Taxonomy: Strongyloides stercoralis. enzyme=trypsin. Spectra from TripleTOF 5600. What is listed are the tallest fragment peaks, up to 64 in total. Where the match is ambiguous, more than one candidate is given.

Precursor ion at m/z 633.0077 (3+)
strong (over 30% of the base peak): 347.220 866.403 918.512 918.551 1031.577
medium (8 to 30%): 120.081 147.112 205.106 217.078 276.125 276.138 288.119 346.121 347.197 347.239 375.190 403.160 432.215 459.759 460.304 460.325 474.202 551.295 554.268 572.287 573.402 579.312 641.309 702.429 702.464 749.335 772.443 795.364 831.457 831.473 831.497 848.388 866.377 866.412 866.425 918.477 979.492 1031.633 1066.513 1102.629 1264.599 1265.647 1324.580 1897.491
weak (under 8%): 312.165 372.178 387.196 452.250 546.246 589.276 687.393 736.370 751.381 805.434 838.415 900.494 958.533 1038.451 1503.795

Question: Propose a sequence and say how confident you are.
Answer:
1. FGAVGFSEALSEELLSLK 99%

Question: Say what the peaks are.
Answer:
918.512,y8
866.403,b9
795.364,b8
573.402,y5
702.429,y6
831.473,y7
1324.580,b13
848.388,b9-H2O
460.304,y4
276.138,b3
979.492,b10
120.081,imm. F
1102.629,y10
147.112,y1
346.121,SEE internal
288.119,SEA internal
459.759,y8(2+)
1066.513,b11
900.494,y8-H2O
372.178,EEL internal

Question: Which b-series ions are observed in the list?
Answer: b3, b8, b9, b10, b11 and b13.

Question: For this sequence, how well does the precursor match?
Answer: Theoretical m/z 633.0033; mass error +7.0 ppm.

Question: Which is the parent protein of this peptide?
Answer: Queuosine 5'-phosphate N-glycosylase/hydrolase (A0AAF5CZB0), residues 198 to 215 (shared; other genes: 2).